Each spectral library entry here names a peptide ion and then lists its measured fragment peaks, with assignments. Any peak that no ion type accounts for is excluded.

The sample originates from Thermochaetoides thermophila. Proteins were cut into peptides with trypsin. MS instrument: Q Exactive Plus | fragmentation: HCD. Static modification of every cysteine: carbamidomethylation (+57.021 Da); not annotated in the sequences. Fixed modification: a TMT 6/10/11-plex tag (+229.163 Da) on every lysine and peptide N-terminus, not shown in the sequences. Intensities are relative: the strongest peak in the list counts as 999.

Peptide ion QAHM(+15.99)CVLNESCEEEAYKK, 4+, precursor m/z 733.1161
230.170:106 [tag ion]
283.665:233 [b3(2+)]
357.183:292 [b4(2+)]
376.275:97 [y1]
429.265:123 [b2]
437.198:626 [b5(2+)]
484.319:159 [y4(2+)]
486.732:420 [b6(2+)]
543.274:136 [b7(2+)]
548.841:141 [y5(2+)]
566.324:336 [b3]
600.296:134 [b8(2+)]
613.362:213 [y6(2+)]
677.883:224 [y7(2+)]
713.360:133 [b4]
717.116:95 [precursor-64(4+)]
717.367:122 [precursor-64(4+) M+1]
717.617:106 [precursor-64(4+) M+2]
757.899:358 [y8(2+)]
801.415:777 [y9(2+)]
856.931:183 [y10-18(2+)]
865.936:439 [y10(2+)]
914.446:170 [y11-17(2+)]
922.957:999 [y11(2+)]
970.990:142 [y12-17(2+)]
979.499:730 [y12(2+)]
1029.034:123 [y13(2+)]
Assignment confidence: 0.98

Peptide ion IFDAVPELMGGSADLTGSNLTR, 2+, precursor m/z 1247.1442
175.119:93 [y1]
227.102:46 [int(PE)]
230.169:412 [tag ion]
315.258:227 [a1]
340.185:33 [int(PEL)]
343.253:337 [b1]
490.321:138 [b2]
605.348:999 [b3]
647.348:29 [y6]
676.385:906 [b4]
747.458:222 [a5]
748.389:34 [y7]
775.454:839 [b5]
861.477:382 [y8]
976.499:53 [y9]
1001.547:91 [b7]
1114.633:42 [b8]
1134.579:30 [y11]
1191.597:29 [y12]
1192.595:33 [y12 M+1]
1238.638:90 [precursor-17(2+)]
1379.658:71 [y14]
1380.656:83 [y14 M+1]
1492.741:43 [y15]
1701.825:45 [y17-17]
1718.833:182 [y17]
Assignment confidence: 0.99